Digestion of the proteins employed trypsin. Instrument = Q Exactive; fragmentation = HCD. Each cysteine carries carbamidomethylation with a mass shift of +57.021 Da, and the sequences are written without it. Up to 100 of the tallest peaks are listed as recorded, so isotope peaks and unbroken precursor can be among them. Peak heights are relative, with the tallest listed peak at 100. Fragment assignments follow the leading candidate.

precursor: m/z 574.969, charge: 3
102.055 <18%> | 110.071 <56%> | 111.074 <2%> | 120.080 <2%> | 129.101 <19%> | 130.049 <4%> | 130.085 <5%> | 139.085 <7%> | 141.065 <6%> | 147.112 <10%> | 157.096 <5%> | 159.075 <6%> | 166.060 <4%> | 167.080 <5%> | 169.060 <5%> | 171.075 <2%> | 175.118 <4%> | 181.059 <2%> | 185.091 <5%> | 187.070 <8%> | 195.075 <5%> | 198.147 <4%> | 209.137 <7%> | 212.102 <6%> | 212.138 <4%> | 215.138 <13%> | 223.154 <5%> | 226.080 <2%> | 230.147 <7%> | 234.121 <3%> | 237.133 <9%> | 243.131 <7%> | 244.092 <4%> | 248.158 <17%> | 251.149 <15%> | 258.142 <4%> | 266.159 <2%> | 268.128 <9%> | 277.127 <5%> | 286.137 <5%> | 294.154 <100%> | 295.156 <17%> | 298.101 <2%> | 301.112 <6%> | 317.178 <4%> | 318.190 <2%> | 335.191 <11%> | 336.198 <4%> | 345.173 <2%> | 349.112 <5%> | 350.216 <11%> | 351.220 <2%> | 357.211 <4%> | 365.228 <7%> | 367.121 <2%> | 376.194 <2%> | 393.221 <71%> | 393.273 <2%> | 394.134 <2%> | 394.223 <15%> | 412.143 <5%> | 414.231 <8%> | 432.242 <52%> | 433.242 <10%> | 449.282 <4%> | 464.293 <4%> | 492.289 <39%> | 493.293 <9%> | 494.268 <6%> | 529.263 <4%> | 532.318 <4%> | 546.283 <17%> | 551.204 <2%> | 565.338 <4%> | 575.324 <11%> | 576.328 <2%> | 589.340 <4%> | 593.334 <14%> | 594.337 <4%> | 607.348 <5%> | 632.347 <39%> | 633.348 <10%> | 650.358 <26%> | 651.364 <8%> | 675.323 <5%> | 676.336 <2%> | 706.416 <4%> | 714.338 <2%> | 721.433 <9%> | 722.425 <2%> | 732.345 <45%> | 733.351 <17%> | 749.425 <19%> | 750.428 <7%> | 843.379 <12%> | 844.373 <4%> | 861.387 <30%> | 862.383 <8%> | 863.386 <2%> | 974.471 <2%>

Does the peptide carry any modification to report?
Yes, carbamylation on the N-terminus.

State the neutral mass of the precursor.
(m/z − 1.00728) × 3 = 1721.885 Da.

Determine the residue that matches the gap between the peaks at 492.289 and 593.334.
The match is threonine (T): gap 101.045, residue mass 101.048.

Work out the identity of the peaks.
147.112 [y1 +K], 248.158 [y2 +T], 335.191 [y3 +S], 432.242 [y4 +P], 546.283 [y5 +N], 675.323 [y6 +E], 732.345 [y7 +G], 861.387 [y8 +E], 974.471 [y9 +I], 157.096 [b1 +(carb)-I], 294.154 [b2 +H], 393.221 [b3 +V], 492.289 [b4 +V], 593.334 [b5 +T], 650.358 [b6 +G], 749.425 [b7 +V], 130.085 [y1-NH3], 230.147 [y2-H2O], 317.178 [y3-H2O], 414.231 [y4-H2O], 529.263 [y5-NH3], 714.338 [y7-H2O], 843.379 [y8-H2O], 632.347 [b6-H2O], 129.101 [a1], 266.159 [a2], 365.228 [a3], 464.293 [a4], 565.338 [a5], 721.433 [a7], 141.065 [int TG-H2O], 159.075 [int TG], 167.080 [int PS-H2O], 169.060 [int EG-H2O], 185.091 [int PS], 187.070 [int EG], 209.137 [int HV-CO], 212.102 [int NP], 215.138 [int IE-CO], 226.080 [int EN-H2O], 237.133 [int HV], 243.131 [int IE], 244.092 [int EN], 258.142 [int VTG], 268.128 [int PST-H2O], 286.137 [int PST], 301.112 [int GEN], 336.198 [int HVV], 357.211 [int VVTG], 102.055 [Imm-E], 110.071 [Imm-H], 111.074 [Imm-H M+1], 295.156 [b2 M+1], 394.223 [b3 M+1], 433.242 [y4 M+1], 493.293 [b4 M+1], 594.337 [b5 M+1], 633.348 [b6-H2O M+1], 651.364 [b6 M+1], 733.351 [y7 M+1], 750.428 [b7 M+1], 862.383 [y8 M+1], 863.386 [y8 M+2]

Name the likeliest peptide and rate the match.
(carb)-IHVVTGVIEGENPSTK
Confidence: probable, 90%

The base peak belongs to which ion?
The ion at m/z 294.154 is b2, corresponding to the first 2 residues (IH), charge 1+.

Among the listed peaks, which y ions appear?
y1, y2, y3, y4, y5, y6, y7, y8 and y9.